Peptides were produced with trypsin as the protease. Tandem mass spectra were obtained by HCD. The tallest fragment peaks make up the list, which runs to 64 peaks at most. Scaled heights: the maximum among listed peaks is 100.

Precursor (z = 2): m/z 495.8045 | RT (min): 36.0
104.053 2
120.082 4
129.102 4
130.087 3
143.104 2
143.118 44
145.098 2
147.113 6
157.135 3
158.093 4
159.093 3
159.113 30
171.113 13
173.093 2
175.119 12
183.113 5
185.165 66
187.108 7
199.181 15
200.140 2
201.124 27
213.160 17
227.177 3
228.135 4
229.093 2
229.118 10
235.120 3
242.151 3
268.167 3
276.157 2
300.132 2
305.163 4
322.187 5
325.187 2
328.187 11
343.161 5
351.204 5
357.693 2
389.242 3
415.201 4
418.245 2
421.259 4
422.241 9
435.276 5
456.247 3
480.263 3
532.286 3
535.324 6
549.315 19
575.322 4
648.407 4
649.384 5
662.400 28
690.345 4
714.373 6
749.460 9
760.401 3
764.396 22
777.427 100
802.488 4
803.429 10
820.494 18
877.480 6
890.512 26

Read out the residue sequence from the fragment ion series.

Precursor m/z 495.8045 at 2+ works out to 989.594 Da neutral mass.

y ladder, starting at 19.018 for water plus a proton, read from the C-terminus:
y1 147.113: +128.095 = K
y3 351.204: +204.091 = a gap, perhaps F + G
y4 422.241: +71.037 = A
y5 535.324: +113.083 = L/I
y6 648.407: +113.083 = L/I
y7 749.460: +101.053 = T
y8 820.494: +71.034 = A
From the last y ion to the whole peptide (MH+): 170.11 = a gap, perhaps A + V, or G + L/I

b series | from N-terminus | start H+ (1.007):
b2 171.113: +170.106 = a gap, perhaps A + V, or G + L/I
b3 242.151: +71.038 = A

These singly charged ions give only part of the sequence: [gap 170.106]ATLLA[gap 204.091]K. Any L could be I.

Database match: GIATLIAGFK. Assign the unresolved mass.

- GI: calculated 170.106, observed 170.106
- GF: calculated 204.090, observed 204.091
The whole peptide comes to 989.591 Da, against 989.594 measured.

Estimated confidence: 0.99
Peak annotations: 120.082 = Imm-F | 129.102 = y1-H2O | 130.087 = y1-NH3 | 143.118 = a2 | 147.113 = y1 | 171.113 = b2 | 242.151 = b3 | 268.167 = y5 2+ | 325.187 = b4-H2O | 351.204 = y3 | 422.241 = y4 | 535.324 = y5 | 648.407 = y6 | 749.460 = y7 | 802.488 = y8-H2O | 820.494 = y8